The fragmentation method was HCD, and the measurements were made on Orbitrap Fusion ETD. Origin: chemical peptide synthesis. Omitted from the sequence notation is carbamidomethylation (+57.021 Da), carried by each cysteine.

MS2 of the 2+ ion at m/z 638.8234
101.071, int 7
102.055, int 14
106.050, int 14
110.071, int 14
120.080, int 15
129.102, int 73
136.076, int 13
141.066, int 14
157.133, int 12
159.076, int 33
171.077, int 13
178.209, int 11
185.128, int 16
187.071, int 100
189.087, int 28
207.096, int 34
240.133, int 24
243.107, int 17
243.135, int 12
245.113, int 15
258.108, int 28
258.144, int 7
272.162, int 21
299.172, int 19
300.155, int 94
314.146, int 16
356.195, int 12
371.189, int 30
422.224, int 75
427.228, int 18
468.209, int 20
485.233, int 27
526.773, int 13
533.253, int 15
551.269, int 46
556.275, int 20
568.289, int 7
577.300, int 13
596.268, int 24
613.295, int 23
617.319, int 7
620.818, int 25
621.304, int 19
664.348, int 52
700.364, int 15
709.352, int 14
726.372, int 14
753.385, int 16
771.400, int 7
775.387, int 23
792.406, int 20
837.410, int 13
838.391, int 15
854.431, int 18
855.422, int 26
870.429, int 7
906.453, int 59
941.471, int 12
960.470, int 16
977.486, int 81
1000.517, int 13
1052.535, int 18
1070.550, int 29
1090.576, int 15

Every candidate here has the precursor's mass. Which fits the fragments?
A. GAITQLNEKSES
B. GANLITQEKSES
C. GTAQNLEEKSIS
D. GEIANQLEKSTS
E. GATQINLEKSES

Candidate D.

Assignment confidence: 99%
Identified fragments: {"imm Q": 101.071, "imm E": 102.055, "y1": 106.050, "IA-CO internal": 157.133, "a2": 159.076, "IA internal": 185.128, "b2": 187.071, "y2-H2O": 189.087, "y2": 207.096, "EK-H2O internal": 240.133, "NQ internal": 243.107, "EI internal": 243.135, "EK internal": 258.144, "a3": 272.162, "IAN internal": 299.172, "b3": 300.155, "ANQ internal": 314.146, "NQL internal": 356.195, "b4": 371.189, "y4": 422.224, "IANQ internal": 427.228, "b5-NH3": 468.209, "b5": 485.233, "b10-H2O 2+": 526.773, "y5-H2O": 533.253, "y5": 551.269, "b11-H2O 2+": 577.300, "b6-NH3": 596.268, "b6": 613.295, "y6": 664.348, "b7-NH3": 709.352, "b7": 726.372, "y7-NH3": 775.387, "y7": 792.406, "b8-H2O": 837.410, "b8-NH3": 838.391, "b8": 855.422, "y8": 906.453, "y9-NH3": 960.470, "y9": 977.486, "b10-H2O": 1052.535, "b10": 1070.550, "y10": 1090.576}